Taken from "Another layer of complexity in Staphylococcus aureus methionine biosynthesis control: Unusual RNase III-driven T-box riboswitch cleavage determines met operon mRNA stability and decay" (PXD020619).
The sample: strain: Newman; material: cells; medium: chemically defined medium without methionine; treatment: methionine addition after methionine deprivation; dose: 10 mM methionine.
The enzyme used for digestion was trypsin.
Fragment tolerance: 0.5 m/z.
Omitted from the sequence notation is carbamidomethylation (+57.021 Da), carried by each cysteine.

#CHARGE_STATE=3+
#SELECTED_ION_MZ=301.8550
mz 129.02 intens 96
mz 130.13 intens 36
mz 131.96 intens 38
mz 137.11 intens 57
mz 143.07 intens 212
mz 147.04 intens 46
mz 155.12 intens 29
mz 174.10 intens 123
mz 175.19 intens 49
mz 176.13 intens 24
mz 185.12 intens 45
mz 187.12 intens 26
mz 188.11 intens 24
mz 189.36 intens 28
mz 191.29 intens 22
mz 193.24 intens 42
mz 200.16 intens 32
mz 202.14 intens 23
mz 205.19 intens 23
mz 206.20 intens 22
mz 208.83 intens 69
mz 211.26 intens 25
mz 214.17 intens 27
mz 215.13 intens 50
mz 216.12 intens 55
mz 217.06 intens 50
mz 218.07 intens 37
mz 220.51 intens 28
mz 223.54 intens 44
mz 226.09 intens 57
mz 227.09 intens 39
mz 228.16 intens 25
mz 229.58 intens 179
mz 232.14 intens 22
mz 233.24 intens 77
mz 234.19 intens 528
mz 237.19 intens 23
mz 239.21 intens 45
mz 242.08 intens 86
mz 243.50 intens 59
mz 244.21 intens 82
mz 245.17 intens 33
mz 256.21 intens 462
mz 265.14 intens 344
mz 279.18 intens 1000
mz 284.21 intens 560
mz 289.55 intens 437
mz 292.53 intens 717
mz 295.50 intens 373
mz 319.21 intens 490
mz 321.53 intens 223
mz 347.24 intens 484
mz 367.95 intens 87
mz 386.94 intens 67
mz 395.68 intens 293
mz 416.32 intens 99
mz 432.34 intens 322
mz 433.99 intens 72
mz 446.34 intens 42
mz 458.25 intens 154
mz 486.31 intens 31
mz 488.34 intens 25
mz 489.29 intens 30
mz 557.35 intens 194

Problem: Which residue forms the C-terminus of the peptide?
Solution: Lysine [K].

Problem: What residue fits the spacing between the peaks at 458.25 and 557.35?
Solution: The spacing of 99.10 matches valine (V), whose residue mass is 99.07.

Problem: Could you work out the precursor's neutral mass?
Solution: Take the m/z, subtract 1.00728, multiply what remains by 3, and you get 902.543 Da.

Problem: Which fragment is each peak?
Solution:
147.04 y1 +K
234.19 y2 +S
347.24 y3 +I
174.10 y3²⁺
446.34 y4 +V
395.68 y7²⁺ +KTD
242.08 b2 +IK
458.25 b4 +TD
229.58 b4²⁺
557.35 b5 +V
279.18 b5²⁺
129.02 y1-H2O
216.12 y2-H2O
214.17 a2

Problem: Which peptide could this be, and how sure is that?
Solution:
#1 IKTDVISK (very strong)

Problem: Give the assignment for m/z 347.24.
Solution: The peak at m/z 347.24 comes from y3, that is, the last 3 residues (ISK), charge 1+.

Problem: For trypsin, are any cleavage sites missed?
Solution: Missed cleavage count: 1; located after K2.

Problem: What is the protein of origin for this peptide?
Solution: Ribonuclease J 1 (rnj1, Q99V09), residues 508 to 515.